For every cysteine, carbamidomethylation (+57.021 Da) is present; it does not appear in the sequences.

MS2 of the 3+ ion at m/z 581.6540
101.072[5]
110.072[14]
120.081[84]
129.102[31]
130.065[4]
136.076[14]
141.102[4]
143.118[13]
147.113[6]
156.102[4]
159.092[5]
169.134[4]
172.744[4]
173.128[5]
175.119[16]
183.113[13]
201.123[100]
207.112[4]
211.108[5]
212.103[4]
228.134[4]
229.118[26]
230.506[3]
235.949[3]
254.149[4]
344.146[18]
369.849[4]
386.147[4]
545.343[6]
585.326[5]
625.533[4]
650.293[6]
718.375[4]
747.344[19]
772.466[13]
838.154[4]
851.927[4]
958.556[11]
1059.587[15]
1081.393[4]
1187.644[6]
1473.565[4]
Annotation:
175.12 → y(1) +R
545.34 → y(4) +EKL
772.47 → y(6) +NL
958.56 → y(7) +W
1059.59 → y(8) +T
1187.64 → y(9) +Q
229.12 → b(2) +DL
344.15 → b(3) +D
585.33 → y(9)-H2O++
211.11 → b(2)-H2O
201.12 → a(2)
228.13 → internal-VQ
101.07 → immonium Q
159.09 → immonium W
Candidates, best first: {"DLDLVQTWNLEKLR": "confident, 99%"}
PTMs: none
Molecular formula: C78H127N21O24
Calculated mass: 1741.9363 Da
Precursor mass error: +2.2 ppm
Intensity explained: 46%
Protein match: Microtubule-actin cross-linking factor 1, isoforms 1/2/3/4/5 (MACF1, Q9UPN3)
Residues: 966-979
Organism: Homo sapiens
Residues the ladder does not order: D1-L2, L4-V5, N9-L10, E11-L13

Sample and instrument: The sample under study is from Homo sapiens. Conditions of this sample: material: fibroblast cells; treatment: interleukin 1-beta; extract: nuclear protein fraction; method: data-dependent LC-MS/MS, Q Exactive, label-free. Protease: trypsin. Fragmentation type: HCD.